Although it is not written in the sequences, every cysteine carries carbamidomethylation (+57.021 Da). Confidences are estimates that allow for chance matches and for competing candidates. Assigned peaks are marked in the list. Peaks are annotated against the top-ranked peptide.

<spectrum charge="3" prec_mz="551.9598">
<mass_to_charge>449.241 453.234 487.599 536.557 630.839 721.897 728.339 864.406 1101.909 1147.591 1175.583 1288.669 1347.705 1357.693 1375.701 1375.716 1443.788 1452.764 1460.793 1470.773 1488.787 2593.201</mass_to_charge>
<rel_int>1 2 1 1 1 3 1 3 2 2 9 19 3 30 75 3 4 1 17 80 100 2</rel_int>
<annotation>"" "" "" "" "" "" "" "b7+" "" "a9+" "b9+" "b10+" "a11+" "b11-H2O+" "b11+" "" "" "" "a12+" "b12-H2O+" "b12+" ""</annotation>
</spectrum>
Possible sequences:
1) ALEEFHHPK(hib)LSLF (0.40)

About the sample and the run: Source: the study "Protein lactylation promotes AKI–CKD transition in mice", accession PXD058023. The material is from Mus musculus. Recorded for this sample: material: kidney. enzyme=trypsin. Measured on timsTOF Pro. Peaks come from MaxQuant's processed lists, in which most multiply charged fragments are given as 1+.